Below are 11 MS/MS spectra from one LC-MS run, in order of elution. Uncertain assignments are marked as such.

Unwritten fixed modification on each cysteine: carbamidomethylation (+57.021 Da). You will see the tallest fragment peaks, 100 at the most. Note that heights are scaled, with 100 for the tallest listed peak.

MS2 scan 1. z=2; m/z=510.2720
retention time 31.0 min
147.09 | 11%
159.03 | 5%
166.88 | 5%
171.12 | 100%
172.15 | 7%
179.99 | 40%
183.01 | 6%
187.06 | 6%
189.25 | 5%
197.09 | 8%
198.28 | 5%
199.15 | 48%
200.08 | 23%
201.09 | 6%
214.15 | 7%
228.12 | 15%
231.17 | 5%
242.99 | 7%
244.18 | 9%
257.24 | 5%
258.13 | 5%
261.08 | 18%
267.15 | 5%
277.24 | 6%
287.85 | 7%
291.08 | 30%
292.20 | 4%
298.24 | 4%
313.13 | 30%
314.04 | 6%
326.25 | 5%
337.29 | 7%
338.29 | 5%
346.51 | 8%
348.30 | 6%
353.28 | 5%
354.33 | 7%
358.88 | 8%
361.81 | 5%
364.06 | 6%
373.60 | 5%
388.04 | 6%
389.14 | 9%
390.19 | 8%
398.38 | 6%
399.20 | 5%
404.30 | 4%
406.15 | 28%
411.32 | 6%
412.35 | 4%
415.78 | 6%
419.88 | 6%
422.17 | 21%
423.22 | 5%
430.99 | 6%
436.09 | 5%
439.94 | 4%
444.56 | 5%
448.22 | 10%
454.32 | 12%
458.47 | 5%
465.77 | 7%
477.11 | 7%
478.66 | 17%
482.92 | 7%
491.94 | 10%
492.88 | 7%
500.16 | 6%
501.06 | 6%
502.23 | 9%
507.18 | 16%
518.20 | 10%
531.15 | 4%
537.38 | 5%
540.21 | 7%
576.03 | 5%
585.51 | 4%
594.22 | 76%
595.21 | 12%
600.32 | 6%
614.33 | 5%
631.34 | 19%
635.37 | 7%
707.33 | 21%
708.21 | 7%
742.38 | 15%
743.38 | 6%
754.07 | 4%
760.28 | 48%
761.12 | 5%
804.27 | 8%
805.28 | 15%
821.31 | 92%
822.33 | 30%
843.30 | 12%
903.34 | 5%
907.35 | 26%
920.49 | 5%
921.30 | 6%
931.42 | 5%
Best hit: VVNISTN(deam)SGK
ID confidence: 0.95
Modifications: deamidation on N7
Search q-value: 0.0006
Protein match: Uncharacterized protein (HMPREF0389_01067, D6GQU2)
Fragment annotation: y1 (147.09), a2 (171.12), y2-NH3 (187.06), b2 (199.15), y3 (291.08), b3 (313.13), y4-NH3 (389.14), y4 (406.15), y5 (507.18), y6 (594.22), y6 13C (595.21), b6 (614.33), y7 (707.33), y7 13C (708.21), y8 (821.31), y8 13C (822.33), y9 (920.49)

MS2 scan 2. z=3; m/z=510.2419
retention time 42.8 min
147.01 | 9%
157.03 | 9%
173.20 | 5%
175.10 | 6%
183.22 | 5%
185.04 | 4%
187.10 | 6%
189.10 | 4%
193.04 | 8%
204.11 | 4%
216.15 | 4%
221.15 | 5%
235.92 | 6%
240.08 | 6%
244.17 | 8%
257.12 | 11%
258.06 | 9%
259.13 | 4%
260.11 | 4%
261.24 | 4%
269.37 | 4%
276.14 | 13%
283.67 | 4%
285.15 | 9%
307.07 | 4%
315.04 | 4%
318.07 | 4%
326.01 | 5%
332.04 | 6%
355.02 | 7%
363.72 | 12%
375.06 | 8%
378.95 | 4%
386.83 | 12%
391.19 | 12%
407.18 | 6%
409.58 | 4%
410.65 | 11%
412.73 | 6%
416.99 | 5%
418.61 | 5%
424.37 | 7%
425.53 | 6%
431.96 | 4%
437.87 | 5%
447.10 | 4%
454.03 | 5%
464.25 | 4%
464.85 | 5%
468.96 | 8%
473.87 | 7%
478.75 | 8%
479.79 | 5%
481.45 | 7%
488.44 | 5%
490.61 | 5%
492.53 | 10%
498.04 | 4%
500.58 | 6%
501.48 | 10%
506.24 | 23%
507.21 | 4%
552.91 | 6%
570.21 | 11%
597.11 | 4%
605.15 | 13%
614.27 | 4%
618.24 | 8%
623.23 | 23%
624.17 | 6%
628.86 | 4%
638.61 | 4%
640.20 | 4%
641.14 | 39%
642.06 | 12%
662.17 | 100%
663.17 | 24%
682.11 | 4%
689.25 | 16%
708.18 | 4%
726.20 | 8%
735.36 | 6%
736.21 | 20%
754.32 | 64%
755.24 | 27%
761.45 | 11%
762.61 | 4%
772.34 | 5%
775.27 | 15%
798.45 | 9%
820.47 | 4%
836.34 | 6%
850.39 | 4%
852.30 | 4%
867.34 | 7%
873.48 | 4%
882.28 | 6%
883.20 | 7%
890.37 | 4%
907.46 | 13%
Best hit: SEN(deam)HTALIGVDDEK
ID confidence: 0.90
Modifications: deamidation on N3
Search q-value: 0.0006
Protein match: Transcriptional regulator (HMPREF0389_01517, D6GTS8)
Fragment annotation: y1 (147.01), y2 (276.14), b3 (332.04), y3 (391.19), y4 (506.24), y4 13C (507.21), b5 (570.21), y5 (605.15), b6-H2O (623.23), b6 (641.14), b6 13C (642.06), y6 (662.17), y6 13C (663.17), b7-H2O (736.21), b7 (754.32), b7 13C (755.24), y7 (775.27), b8 (867.34)

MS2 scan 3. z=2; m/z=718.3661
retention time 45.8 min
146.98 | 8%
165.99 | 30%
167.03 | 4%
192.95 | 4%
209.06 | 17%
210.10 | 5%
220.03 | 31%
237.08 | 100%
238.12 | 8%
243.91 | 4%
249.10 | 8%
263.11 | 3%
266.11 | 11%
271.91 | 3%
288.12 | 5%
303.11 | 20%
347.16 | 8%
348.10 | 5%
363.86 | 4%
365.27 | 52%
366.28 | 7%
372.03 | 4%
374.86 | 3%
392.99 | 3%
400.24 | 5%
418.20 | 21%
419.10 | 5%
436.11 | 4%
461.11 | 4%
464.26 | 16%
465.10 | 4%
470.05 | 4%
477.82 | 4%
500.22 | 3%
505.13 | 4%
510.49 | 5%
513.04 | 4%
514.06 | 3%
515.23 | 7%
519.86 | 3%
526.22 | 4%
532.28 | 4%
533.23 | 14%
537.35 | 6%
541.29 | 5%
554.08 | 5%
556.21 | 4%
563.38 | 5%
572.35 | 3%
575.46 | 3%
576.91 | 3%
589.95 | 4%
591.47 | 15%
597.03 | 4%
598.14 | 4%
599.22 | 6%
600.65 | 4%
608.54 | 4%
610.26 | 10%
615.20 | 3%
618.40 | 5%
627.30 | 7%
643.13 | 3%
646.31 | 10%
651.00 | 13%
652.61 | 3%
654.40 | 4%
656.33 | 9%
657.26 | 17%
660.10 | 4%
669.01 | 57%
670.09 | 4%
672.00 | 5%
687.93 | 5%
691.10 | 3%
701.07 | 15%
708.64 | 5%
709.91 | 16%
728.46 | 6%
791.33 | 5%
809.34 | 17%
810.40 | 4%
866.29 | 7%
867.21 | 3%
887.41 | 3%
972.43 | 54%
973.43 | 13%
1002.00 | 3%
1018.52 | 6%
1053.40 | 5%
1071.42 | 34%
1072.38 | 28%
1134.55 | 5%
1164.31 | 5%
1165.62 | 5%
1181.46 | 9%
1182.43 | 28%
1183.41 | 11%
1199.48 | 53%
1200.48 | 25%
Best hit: VHQVYYIDN(deam)GVK
ID confidence: 0.99
Modifications: deamidation on N9
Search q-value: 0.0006
Protein match: Copper amine oxidase-like N-terminal domain-containing protein (HMPREF0389_01643, D6GU53)
Fragment annotation: y1 (146.98), a2 (209.06), b2 (237.08), y3 (303.11), b3-H2O (347.16), b3 (365.27), b3 13C (366.28), y4-H2O (400.24), y4 (418.20), y4 13C (419.10), b4 (464.26), b4 13C (465.10), y5-H2O (515.23), y5 (533.23), y10-H2O(2+) (591.47), a5 (599.22), b5-NH3 (610.26), b5 (627.30), y6 (646.31), y11(2+) (669.01), y7-H2O (791.33), y7 (809.34), y7 13C (810.40), y8 (972.43), y8 13C (973.43), b8 (1018.52), y9-H2O (1053.40), y9 (1071.42), y9 13C (1072.38), y10-H2O (1181.46), y10-NH3 (1182.43), y10-NH3 13C (1183.41), y10 (1199.48), y10 13C (1200.48)

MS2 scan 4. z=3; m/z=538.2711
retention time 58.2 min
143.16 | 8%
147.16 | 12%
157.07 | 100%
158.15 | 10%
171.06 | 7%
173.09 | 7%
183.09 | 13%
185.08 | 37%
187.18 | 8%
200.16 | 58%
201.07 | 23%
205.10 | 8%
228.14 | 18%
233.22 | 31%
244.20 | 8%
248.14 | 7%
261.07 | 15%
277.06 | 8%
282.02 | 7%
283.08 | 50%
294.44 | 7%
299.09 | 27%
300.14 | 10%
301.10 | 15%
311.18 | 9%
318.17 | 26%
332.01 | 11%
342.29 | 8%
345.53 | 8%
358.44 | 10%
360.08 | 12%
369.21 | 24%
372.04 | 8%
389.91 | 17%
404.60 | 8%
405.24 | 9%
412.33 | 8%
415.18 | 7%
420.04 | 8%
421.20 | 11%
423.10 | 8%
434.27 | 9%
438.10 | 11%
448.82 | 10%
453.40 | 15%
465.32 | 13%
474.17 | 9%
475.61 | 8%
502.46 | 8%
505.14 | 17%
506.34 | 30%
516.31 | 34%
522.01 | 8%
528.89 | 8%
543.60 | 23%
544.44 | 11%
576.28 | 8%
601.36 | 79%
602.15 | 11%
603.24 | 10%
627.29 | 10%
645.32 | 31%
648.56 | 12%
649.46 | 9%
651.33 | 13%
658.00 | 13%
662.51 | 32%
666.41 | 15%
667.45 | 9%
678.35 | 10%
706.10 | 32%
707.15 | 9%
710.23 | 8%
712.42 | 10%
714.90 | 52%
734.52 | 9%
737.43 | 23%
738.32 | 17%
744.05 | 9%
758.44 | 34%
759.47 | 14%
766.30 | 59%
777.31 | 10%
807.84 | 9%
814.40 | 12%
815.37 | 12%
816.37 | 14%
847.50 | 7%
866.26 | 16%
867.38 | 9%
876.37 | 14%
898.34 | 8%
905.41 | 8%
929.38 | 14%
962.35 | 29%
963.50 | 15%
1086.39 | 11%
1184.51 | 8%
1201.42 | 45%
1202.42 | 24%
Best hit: AINLN(deam)GYEAEFSRK
ID confidence: 0.95
Modifications: deamidation on N5
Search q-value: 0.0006
Protein match: Aspartate--tRNA ligase (aspS, D6GSA9)
Fragment annotation: y1 (147.16), a2 (157.07), b2 (185.08), b3-NH3 (282.02), b3 (299.09), y3-H2O (372.04), b4 (412.33), b9-H2O(2+) (465.32), b9(2+) (474.17), y10(2+) (601.36), y11(2+) (658.00), y5 (666.41), y12(2+) (714.90), y6 (737.43), y7 (866.26), y7 13C (867.38), b8 (876.37), y9 (1086.39), y10 (1201.42), y10 13C (1202.42)

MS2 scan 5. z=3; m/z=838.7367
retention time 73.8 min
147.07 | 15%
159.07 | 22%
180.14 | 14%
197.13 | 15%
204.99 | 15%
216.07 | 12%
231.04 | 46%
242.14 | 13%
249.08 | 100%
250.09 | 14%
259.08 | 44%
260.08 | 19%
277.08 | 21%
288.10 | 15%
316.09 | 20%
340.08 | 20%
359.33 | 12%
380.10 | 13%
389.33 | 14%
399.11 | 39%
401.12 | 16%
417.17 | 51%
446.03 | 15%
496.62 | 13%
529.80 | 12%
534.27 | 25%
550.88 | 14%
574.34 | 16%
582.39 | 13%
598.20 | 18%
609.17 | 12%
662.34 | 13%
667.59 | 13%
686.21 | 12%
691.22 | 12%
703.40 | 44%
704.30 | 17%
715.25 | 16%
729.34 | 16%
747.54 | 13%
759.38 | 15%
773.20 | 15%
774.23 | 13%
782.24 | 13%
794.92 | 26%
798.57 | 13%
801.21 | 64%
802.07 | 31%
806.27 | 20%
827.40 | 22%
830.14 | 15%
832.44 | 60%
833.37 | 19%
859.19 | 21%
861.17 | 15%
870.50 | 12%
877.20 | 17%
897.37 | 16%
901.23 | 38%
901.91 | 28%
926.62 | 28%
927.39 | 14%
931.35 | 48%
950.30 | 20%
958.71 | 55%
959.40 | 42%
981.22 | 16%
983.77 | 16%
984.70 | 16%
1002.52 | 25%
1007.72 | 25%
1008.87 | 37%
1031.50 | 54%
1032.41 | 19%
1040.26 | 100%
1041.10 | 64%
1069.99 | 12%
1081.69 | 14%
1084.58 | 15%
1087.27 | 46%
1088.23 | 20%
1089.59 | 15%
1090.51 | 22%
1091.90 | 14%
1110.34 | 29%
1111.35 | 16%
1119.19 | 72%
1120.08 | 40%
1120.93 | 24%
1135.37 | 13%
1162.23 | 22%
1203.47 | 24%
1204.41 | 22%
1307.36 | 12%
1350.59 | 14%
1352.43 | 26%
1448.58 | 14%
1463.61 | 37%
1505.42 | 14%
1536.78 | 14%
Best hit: EFGTYDSLHLM(ox)NSAVEEQSVLK at M+1
ID confidence: 0.99
Modifications: oxidation on M11
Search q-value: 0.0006
Protein match: Uncharacterized protein (HMPREF0389_01455, D6GTL7)
Fragment annotation: y1 (147.07), y3(2+) (180.14), y2-H2O (242.14), a2 (249.08), b2-H2O (259.08), b2 (277.08), b3-H2O (316.09), y3 (359.33), b4-H2O or y7(2+) (417.17), y5 (574.34), b10(2+) (582.39), b5 (598.20), y6 (703.40), y6 13C (704.30), b7-H2O (782.24), y14(2+) (801.21), y7 (832.44), y7 13C (833.37), y16(2+) (901.23), y8 (931.35), y17(2+) (958.71), y9 (1002.52), y18(2+) (1040.26), y10 (1089.59), y19(2+) (1090.51), y20(2+) (1119.19), y11 (1203.47), y11 13C (1204.41), y12 (1350.59), y13 (1463.61)

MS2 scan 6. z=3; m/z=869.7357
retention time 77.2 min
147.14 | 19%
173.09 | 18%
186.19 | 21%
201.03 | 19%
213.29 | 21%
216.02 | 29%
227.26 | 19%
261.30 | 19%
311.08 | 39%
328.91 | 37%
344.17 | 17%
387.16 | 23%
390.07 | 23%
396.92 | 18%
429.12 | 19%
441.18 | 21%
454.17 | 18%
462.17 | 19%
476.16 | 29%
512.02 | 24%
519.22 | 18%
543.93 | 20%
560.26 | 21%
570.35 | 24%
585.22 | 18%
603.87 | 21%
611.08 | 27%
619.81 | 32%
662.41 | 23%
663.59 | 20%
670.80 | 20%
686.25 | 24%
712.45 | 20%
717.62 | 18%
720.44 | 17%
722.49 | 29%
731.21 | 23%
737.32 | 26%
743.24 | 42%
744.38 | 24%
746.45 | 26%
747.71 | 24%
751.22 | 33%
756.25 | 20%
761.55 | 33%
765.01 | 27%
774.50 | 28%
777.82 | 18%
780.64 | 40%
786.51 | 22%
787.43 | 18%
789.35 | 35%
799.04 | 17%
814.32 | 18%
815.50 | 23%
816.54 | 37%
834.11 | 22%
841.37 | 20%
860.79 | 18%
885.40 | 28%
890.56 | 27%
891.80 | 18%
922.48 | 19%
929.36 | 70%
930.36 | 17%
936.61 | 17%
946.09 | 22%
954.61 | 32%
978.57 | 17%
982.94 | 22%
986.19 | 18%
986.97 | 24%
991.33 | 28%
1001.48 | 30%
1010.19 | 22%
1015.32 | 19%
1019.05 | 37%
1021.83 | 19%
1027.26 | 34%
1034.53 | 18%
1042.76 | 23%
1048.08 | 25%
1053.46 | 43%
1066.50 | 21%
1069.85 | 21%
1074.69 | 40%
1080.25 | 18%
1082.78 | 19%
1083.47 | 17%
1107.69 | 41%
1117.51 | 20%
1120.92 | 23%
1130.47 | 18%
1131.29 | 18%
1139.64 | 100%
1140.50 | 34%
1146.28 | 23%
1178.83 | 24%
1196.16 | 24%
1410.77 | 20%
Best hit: NTILQENMDNIM(ox)SHCIDVSDLK at M+1
ID confidence: 0.85
Alternatives: NTILQENM(ox)DNIMSHCIDVSDLK at M+1 - 0.10
The site of the modification is ambiguous.
Modifications: oxidation on M12
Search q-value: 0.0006
Protein match: Alanine--tRNA ligase (alaS, D6GRR3)
Fragment annotation, taking the likeliest candidate: y1 (147.14), b2 (216.02), b3-H2O (311.08), b3 (328.91), y4 (462.17), y9(2+) (543.93), b5 (570.35), y12(2+) or b12(2+) (717.62), y13(2+) (774.50), y7 (789.35), y16(2+) (954.61), y17(2+) (1019.05), y18(2+) (1082.78), b19-H2O(2+) (1107.69), y19(2+) (1139.64), y20(2+) (1196.16)

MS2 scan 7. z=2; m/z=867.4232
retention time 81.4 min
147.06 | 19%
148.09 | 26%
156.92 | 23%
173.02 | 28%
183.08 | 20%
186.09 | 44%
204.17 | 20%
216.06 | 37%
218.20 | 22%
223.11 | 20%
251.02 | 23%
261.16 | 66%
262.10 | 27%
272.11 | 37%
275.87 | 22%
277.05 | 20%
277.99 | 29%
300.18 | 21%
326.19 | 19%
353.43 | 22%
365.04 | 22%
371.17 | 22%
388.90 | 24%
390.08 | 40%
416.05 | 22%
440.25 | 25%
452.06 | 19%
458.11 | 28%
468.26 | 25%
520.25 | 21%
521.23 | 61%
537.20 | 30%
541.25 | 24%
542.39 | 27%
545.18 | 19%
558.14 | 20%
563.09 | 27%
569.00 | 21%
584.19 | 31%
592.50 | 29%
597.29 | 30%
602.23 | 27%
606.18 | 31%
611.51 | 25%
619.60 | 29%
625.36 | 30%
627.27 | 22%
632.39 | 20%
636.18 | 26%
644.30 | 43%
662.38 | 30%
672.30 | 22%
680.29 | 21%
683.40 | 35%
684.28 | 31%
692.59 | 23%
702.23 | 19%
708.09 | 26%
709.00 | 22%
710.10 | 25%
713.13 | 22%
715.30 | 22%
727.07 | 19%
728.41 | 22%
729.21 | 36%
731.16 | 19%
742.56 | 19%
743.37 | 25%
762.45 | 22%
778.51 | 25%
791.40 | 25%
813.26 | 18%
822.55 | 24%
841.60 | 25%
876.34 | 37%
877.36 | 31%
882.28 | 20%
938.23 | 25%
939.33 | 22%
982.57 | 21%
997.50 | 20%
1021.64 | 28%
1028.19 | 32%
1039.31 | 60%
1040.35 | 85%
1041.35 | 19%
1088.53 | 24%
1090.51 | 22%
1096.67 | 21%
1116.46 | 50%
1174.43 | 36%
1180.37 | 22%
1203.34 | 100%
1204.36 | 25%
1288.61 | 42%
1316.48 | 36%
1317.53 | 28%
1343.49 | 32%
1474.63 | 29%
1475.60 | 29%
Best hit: IRTEGGDFYYISAIE
ID confidence: 0.80
Fragment annotation: y1 (148.09), y2 (261.16), b3 (371.17), b6-NH3 (597.29), b7 (729.21), b8 (876.34), b9 (1039.31)

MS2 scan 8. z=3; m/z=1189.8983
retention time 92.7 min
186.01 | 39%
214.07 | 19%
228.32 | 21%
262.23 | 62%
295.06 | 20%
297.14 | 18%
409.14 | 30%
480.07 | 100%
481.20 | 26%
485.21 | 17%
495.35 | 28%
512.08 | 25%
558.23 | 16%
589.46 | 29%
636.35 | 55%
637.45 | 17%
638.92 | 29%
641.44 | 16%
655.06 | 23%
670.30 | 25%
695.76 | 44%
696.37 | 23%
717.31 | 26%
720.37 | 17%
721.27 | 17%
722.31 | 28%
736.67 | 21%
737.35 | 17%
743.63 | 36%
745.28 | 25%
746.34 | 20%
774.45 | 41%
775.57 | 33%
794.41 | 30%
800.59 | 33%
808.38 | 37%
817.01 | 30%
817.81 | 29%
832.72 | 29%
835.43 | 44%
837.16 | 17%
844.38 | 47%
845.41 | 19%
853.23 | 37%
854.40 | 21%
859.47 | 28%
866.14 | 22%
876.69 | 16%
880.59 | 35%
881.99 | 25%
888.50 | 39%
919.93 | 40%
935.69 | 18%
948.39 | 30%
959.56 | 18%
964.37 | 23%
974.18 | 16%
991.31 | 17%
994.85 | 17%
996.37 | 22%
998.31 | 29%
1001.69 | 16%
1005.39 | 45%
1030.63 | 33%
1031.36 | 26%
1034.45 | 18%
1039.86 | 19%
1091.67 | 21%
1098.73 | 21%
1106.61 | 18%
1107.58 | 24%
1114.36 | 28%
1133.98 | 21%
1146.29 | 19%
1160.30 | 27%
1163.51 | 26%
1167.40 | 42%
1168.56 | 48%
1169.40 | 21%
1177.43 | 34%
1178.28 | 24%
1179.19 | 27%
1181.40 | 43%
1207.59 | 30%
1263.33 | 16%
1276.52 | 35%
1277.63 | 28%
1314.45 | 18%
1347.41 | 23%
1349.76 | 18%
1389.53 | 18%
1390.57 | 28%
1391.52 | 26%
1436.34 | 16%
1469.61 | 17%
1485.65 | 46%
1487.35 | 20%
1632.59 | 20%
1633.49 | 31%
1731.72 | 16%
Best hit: NLNGIAHDLGTAVNVQSMVFGNM(ox)GNDSGTGVAFSR at M+1
ID confidence: 0.95
Modifications: oxidation on M23
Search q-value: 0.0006
Protein match: Pyruvate, phosphate dikinase (ppdK, D6GPQ7)
Fragment annotation: y2 (262.23), y3 (409.14), y4 (480.07), y4 13C (481.20), b5 (512.08), b12(2+) (589.46), y6 (636.35), y6 13C (637.45), b13(2+) (638.92), b14(2+) (695.76), y7 (737.35), b15(2+) (745.28), y8 (794.41), y16(2+) (817.01), b8 (835.43), b17(2+) (853.23), y17(2+) (866.14), b9 (948.39), y10 (996.37), b10 (1005.39), y20(2+) (1039.86), b11 (1106.61), y22(2+) (1146.29), y12 (1167.40), b12 (1177.43), b12 13C (1178.28), b13 (1276.52), b13 13C (1277.63), y13 (1314.45), b14 (1390.57), b14 13C (1391.52), y15 (1485.65), y16 (1632.59), y17 (1731.72)

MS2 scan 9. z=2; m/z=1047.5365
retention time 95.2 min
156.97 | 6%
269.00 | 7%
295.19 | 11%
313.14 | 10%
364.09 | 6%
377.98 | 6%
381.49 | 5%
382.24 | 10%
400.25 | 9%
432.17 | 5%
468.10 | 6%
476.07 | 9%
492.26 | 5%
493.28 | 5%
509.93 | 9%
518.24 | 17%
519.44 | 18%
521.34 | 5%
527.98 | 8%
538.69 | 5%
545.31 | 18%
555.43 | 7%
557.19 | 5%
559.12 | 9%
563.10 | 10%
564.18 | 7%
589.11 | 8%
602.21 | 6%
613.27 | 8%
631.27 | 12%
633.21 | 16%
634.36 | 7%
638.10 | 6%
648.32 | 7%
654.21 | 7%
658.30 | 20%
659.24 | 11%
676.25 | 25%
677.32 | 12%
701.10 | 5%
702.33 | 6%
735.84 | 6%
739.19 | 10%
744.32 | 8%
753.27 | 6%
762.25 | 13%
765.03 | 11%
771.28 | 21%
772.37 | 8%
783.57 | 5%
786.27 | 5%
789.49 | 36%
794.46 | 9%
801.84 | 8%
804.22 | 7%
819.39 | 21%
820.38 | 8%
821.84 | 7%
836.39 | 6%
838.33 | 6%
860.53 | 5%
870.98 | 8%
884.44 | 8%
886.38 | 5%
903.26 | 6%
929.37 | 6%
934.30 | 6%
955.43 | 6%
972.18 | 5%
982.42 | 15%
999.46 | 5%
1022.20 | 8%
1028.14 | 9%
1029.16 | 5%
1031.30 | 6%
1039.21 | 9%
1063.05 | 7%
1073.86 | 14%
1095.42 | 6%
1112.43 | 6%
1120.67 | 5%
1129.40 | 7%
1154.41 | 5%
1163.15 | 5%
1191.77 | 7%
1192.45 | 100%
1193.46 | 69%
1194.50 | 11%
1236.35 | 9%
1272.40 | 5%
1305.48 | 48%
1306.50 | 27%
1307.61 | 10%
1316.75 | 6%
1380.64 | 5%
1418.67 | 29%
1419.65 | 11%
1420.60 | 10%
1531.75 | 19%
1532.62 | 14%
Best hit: SPNTYLILPLYGEN(deam)EEIK
ID confidence: 0.95
Modifications: deamidation on N14
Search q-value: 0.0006
Protein match: Beta propeller domain protein (HMPREF0389_01149, D6GSR2)
Fragment annotation: a2 (156.97), b4-H2O (382.24), b4 (400.25), y4 (518.24), b5-H2O (545.31), b5 (563.10), y5 (633.21), y5 13C (634.36), a6 (648.32), b6-H2O (658.30), b6 (676.25), b6 13C (677.32), y6-H2O (744.32), y6 (762.25), b7-H2O (771.28), b7 (789.49), y7 (819.39), y7 13C (820.38), b8-H2O (884.44), y16(2+) (955.43), y8 (982.42), b9 (999.46), y9 (1095.42), b10 (1112.43), y10 (1192.45), y10 13C (1193.46), y11 (1305.48), y11 13C (1306.50), y12 (1418.67), y12 13C (1419.65), y13 (1531.75), y13 13C (1532.62)

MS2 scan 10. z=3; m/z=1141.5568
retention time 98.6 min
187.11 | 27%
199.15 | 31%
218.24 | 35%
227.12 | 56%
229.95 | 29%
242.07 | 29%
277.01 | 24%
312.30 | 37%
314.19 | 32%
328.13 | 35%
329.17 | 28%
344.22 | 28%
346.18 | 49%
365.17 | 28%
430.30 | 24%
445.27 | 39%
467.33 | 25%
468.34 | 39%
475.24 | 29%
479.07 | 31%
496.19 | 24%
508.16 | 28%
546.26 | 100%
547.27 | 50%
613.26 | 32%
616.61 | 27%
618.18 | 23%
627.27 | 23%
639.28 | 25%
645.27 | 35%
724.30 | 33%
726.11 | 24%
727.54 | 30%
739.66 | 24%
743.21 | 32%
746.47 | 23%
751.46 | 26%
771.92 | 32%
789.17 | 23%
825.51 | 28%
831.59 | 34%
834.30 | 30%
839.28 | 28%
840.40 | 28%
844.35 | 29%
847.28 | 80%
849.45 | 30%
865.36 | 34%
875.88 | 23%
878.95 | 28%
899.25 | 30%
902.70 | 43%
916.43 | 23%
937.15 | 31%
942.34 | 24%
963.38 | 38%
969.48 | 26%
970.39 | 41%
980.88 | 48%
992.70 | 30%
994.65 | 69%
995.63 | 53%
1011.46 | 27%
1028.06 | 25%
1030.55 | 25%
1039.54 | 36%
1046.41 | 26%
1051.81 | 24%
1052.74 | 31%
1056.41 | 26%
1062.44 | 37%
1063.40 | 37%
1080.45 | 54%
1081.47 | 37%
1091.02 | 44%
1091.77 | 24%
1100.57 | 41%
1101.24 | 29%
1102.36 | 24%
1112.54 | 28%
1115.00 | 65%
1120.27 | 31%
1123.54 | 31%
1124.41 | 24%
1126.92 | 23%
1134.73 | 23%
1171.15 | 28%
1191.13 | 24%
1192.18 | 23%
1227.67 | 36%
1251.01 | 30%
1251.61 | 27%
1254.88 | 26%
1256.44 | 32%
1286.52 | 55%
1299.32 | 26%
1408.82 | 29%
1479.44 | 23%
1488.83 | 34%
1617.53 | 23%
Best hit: IILQPGELSEPYTFESESDYEFTTVTVQAK at M+1
ID confidence: 0.99
Modifications: none
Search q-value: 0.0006
Protein match: Lipoprotein (HMPREF0389_01029, D6GQQ4)
Fragment annotation: a2 (199.15), y2 (218.24), b2 (227.12), a3 (312.30), y3-H2O (328.13), y3 (346.18), y4 (445.27), b4 (468.34), y5 (546.26), y6-H2O (627.27), y6 (645.27), y7 (746.47), b7 (751.46), y8 (847.28), y9 (994.65), y9 13C (995.63), b18(2+) (1011.46), b10 (1080.45), b10 13C (1081.47), y10 (1123.54), y10 13C (1124.41), y11 (1286.52), y13 (1488.83), y14 (1617.53)

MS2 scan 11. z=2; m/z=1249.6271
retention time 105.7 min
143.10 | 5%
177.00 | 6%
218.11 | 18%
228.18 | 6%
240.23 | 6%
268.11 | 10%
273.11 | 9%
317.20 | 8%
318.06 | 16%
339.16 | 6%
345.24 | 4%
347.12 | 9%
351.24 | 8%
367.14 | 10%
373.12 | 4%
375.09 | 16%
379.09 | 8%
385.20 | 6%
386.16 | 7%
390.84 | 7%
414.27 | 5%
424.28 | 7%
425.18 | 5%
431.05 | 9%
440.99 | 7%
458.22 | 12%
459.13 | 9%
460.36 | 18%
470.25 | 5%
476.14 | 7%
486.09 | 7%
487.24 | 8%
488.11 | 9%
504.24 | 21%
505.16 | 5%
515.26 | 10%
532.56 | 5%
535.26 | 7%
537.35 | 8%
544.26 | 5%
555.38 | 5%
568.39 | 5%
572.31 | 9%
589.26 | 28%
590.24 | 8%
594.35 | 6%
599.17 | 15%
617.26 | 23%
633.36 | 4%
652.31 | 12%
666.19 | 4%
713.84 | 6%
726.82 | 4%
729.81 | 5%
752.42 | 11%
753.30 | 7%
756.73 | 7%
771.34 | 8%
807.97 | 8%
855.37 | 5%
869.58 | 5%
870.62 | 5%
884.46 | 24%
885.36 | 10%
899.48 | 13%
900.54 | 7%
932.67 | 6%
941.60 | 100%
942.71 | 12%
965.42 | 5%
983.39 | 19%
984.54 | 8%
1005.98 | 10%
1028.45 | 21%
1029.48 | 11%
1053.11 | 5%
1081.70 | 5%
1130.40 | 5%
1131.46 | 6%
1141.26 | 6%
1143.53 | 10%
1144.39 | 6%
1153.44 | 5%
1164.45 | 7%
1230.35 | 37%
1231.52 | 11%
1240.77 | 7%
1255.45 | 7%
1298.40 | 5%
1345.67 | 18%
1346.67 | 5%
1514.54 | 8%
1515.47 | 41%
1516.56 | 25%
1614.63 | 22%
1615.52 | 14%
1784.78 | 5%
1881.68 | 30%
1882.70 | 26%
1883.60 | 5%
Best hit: GIGFLEPGIVGLDSN(deam)EFSAYNVAK
ID confidence: 0.95
Modifications: deamidation on N15
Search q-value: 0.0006
Protein match: Uncharacterized protein (HMPREF0389_00225, D6GRL9)
Fragment annotation: a2 (143.10), y2 (218.11), b3 (228.18), y3 (317.20), a4 (347.12), b4 (375.09), y4-NH3 (414.27), y4 (431.05), a5 (460.36), b5-H2O (470.25), b5 (488.11), a6 (589.26), y5 (594.35), b6-H2O (599.17), b6 (617.26), y13(2+) (729.81), y7 (752.42), b8 (771.34), y15(2+) (807.97), b9 (884.46), b9 13C (885.36), y8 (899.48), y8 13C (900.54), y18(2+) (941.60), b10-H2O (965.42), b10 (983.39), b10 13C (984.54), y19(2+) (1005.98), y9 (1028.45), y9 13C (1029.48), y10 (1143.53), y10 13C (1144.39), b12 (1153.44), y22(2+) (1164.45), y11 (1230.35), y11 13C (1231.52), y12 (1345.67), y12 13C (1346.67), y14 (1515.47), y14 13C (1516.56), y15 (1614.63), y15 13C (1615.52), y17 (1784.78), y18 (1881.68), y18 13C (1882.70)

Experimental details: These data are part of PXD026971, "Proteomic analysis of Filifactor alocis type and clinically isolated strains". The sample derives from Filifactor alocis. Sample details: material: cells; medium: fastidious anaerobe agar; time: 3 days; extract: tryptic digest (PreOmics iST). Digestion: trypsin. Instrument: Orbitrap Fusion (fragmentation by HCD). Fragment masses are of low resolution, good to about 0.5 m/z.